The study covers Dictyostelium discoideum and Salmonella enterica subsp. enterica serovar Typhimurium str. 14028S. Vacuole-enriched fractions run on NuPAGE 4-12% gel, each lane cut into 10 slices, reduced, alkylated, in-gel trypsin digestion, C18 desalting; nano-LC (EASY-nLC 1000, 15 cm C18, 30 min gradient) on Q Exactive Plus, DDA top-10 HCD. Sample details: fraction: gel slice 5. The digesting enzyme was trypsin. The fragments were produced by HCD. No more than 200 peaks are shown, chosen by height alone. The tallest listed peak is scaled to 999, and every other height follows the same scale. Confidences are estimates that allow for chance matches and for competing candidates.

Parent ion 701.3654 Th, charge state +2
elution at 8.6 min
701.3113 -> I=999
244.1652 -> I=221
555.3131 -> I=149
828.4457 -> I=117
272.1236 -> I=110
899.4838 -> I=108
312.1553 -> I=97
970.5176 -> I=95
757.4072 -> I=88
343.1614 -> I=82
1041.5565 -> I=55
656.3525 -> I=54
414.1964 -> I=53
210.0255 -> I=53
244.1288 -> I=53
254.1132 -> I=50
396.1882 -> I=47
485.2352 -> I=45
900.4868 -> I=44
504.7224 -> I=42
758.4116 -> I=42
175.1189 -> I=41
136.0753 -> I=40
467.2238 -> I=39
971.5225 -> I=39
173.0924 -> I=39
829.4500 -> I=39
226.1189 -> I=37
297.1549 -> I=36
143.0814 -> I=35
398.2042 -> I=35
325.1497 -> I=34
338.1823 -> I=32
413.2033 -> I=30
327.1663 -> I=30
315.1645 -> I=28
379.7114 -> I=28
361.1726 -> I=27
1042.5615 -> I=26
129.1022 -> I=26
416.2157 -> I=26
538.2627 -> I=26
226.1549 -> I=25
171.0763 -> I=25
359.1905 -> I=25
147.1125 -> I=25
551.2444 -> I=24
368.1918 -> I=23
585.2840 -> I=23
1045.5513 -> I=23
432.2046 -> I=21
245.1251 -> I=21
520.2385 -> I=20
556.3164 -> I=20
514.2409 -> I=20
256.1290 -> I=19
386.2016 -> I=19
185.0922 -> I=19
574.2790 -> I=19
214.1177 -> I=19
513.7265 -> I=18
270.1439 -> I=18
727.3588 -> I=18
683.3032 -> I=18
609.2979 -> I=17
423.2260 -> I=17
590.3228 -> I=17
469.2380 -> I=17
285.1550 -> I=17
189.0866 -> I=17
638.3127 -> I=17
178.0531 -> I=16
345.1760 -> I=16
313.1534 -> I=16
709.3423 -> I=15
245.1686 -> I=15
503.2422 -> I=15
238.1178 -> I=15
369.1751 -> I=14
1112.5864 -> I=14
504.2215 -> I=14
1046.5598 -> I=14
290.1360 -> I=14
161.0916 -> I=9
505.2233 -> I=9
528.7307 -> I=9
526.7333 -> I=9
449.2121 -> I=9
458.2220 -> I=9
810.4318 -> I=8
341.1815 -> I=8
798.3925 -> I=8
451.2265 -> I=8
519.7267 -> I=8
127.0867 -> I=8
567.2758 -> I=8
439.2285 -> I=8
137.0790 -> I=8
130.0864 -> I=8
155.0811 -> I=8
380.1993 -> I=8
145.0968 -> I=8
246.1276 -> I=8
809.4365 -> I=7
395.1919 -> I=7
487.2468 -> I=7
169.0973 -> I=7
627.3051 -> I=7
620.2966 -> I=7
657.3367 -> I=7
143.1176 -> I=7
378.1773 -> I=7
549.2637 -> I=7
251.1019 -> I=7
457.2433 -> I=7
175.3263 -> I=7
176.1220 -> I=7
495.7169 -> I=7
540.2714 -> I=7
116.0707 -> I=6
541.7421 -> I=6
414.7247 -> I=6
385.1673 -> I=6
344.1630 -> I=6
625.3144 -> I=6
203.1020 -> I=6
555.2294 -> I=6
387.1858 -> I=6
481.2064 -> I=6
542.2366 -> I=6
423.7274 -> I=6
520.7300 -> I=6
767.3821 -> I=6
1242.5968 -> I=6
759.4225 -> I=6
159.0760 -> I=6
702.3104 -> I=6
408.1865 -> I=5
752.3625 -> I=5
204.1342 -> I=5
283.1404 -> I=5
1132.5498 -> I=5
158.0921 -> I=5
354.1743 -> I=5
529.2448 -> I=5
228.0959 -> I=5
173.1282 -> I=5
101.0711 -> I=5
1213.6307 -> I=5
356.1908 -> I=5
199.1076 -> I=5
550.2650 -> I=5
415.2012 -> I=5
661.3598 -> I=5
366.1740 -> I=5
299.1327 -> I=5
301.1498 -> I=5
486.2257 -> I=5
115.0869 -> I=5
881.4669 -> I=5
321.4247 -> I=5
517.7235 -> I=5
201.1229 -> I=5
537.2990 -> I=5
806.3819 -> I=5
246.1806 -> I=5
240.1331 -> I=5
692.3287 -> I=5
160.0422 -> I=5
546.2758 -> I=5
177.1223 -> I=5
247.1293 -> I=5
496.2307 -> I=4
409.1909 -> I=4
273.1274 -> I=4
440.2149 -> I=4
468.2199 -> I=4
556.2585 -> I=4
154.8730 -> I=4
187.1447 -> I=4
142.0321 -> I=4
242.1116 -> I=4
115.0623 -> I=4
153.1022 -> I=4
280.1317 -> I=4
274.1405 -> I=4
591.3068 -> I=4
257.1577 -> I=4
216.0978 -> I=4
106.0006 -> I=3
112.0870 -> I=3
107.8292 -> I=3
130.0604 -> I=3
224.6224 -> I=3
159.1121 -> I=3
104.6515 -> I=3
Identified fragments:
* 147.1125 = y1
* 244.1652 = y2
* 359.1905 = y3
* 555.3131 = y5
* 656.3525 = y6
* 757.4072 = y7
* 828.4457 = y8
* 414.7247 = y8++
* 899.4838 = y9
* 970.5176 = y10
* 1041.5565 = y11
* 1112.5864 = y12
* 1213.6307 = y13
* 189.0866 = b2
* 290.1360 = b3
* 361.1726 = b4
* 432.2046 = b5
* 503.2422 = b6
* 574.2790 = b7
* 129.1022 = y1-H2O
* 130.0864 = y1-NH3
* 226.1549 = y2-H2O
* 341.1815 = y3-H2O
* 537.2990 = y5-H2O
* 810.4318 = y8-H2O
* 881.4669 = y9-H2O
* 171.0763 = b2-H2O
* 272.1236 = b3-H2O
* 343.1614 = b4-H2O
* 414.1964 = b5-H2O
* 485.2352 = b6-H2O
* 627.3051 = b8-H2O
* 161.0916 = a2
* 115.0869 = internal AA-CO
* 143.0814 = internal AA
* 145.0968 = internal TA-CO
* 155.0811 = internal TA-H2O
* 173.0924 = internal TA
* 185.0922 = internal TT-H2O
* 199.1076 = internal TP
* 203.1020 = internal TT
* 214.1177 = internal AAA
* 226.1189 = internal TAA-H2O
* 244.1288 = internal TAA
* 256.1290 = internal TTA-H2O
* 274.1405 = internal TTA
* 285.1550 = internal AAAA
* 312.1553 = internal PVD
* 315.1645 = internal TAAA
* 345.1760 = internal TTAA
* 413.2033 = internal TPVD
* 245.1686 = y2 M+1
* 273.1274 = b3-H2O M+1
* 344.1630 = b4-H2O M+1
* 415.2012 = b5-H2O M+1
* 556.3164 = y5 M+1
* 758.4116 = y7 M+1
* 829.4500 = y8 M+1
* 900.4868 = y9 M+1
* 971.5225 = y10 M+1
* 1042.5615 = y11 M+1
Call: STTAAAAATTPVDPK 99%
Mods: none
Elemental formula: C59H100N16O23
Precursor mass error: +1.1 ppm
Share of listed intensity explained: 46%
Bond coverage: 12 of 14
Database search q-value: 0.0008
Protein: Pescadillo homolog (DDB_G0289415, Q54HJ2)
Residues: 280-294
Protein's organism: Dictyostelium discoideum
Precursor neutral mass: 1400.716 Da